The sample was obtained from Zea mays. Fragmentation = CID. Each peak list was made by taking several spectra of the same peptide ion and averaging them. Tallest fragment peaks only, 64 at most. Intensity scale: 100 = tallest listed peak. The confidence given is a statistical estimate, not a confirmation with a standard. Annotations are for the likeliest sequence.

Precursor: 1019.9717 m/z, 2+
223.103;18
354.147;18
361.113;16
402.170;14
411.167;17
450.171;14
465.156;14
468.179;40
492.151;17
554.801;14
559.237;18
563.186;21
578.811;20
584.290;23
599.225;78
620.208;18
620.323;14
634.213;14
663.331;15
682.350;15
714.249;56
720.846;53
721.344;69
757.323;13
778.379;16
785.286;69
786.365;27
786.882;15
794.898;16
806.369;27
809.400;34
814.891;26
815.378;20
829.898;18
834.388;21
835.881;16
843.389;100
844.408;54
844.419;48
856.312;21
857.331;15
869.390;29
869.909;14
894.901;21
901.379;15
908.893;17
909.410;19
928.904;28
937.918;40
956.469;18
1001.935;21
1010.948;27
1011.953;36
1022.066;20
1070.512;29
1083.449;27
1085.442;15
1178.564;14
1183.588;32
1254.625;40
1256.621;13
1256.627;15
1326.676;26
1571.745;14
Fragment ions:
  223.103 y2
  354.147 y3
  361.113 internal DMGG
  411.167 y4
  468.179 y5
  599.225 y6
  663.331 b13++
  714.249 y7
  720.846 b14++
  721.344 b14++ M+1
  785.286 y8
  786.365 b15++
  806.369 b16-NH3++
  809.400 b8
  814.891 b16++
  834.388 b17-H2O++
  843.389 b17++
  856.312 y9
  869.390 y17++
  908.893 b18++
  909.410 b18++ M+1
  928.904 b19-NH3++
  956.469 b9
  1010.948 parent-H2O++
  1070.512 b10
  1083.449 y11
  1183.588 b11
  1254.625 b12
  1571.745 b15
Potential peptides: {"VTTGVDHVFNLAADMGGMGF": "99%"}
PTMs: none
Chemical formula: C89H135N23O28S2
Monoisotopic mass: 2037.9288 Da
Share of listed intensity explained: 59%
Stretches of unproven order: V1-T3, G4-V8, G19-F20